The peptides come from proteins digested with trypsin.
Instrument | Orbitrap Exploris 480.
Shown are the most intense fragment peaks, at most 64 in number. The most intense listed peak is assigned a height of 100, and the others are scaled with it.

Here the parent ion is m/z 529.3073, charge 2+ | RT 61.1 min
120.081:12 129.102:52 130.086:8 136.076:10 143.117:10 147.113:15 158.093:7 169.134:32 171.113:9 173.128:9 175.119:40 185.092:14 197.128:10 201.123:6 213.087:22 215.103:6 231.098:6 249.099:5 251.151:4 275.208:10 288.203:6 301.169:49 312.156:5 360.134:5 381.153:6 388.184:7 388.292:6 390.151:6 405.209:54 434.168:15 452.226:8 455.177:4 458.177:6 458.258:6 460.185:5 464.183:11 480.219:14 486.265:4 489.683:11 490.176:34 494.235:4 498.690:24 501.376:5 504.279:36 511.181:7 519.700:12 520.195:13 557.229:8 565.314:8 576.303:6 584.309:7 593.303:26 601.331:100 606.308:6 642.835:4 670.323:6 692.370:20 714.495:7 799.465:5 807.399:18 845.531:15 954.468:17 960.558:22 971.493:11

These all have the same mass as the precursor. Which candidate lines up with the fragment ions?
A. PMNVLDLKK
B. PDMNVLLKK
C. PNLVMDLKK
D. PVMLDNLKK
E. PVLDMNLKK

B. Looking at matched b and y ions, we get 5 for A, 9 for B, 5 for C, 6 for D and 6 for E.

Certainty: confident, 99%
Peaks accounted for: 147.11 -> y1, 275.21 -> y2, 388.29 -> y3, 501.38 -> y4, 714.50 -> y6, 845.53 -> y7, 960.56 -> y8, 213.09 -> b2, 670.32 -> b6, 129.10 -> y1-H2O, 130.09 -> y1-NH3, 185.09 -> a2